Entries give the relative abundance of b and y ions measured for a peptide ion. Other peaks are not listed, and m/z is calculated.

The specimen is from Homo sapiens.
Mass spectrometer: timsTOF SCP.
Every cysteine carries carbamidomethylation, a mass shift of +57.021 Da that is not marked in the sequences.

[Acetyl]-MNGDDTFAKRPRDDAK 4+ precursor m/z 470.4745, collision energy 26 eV
528.799[100] = y9^2
652.857[52] = y11^2
710.371[56] = y12^2
767.884[67] = y13^2
796.395[75] = y14^2

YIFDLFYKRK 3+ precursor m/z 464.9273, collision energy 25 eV
303.214[37] = y2
371.224[44] = y5^2
427.766[60] = y6^2
431.309[28] = y3
485.279[100] = y7^2
558.814[55] = y8^2
594.372[20] = y4
615.356[35] = y9^2
741.441[36] = y5
854.525[15] = y6
969.552[32] = y7

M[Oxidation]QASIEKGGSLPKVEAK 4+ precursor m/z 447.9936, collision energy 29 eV
218.150[57] = y2
336.208[100] = y6^2
347.138[27] = b3
347.193[19] = y3
434.170[60] = b4
446.261[77] = y4
557.335[51] = y11^2
574.356[63] = y5
671.409[70] = y6
784.493[54] = y7
861.413[44] = b8
985.568[23] = y10

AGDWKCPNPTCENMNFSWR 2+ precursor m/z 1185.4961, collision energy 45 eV
430.172[26] = b4
448.230[90] = y3
558.267[100] = b5
595.299[61] = y4
709.342[69] = y5
718.298[91] = b6
929.393[12] = b8